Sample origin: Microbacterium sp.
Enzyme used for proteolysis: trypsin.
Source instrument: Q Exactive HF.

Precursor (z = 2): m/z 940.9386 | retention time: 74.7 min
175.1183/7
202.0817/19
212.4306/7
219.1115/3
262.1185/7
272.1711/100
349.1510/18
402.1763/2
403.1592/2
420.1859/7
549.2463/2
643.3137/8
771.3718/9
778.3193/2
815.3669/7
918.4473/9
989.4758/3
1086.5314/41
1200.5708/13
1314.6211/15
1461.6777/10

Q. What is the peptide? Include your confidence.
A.
1. SNFAFNNPAFQQQDPR: 0.99

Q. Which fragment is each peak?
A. {"175.1183": "y1+", "272.1711": "y2+", "643.3137": "y5+", "771.3718": "y6+", "918.4473": "y7+", "989.4758": "y8+", "1086.5314": "y9+", "1200.5708": "y10+", "1314.6211": "y11+", "1461.6777": "y12+", "202.0817": "b2+", "349.1510": "b3+", "420.1859": "b4+", "402.1763": "b4-H2O+", "403.1592": "b4-NH3+", "549.2463": "b5-H2O+", "778.3193": "b7-NH3+", "219.1115": "int FA", "262.1185": "int NF"}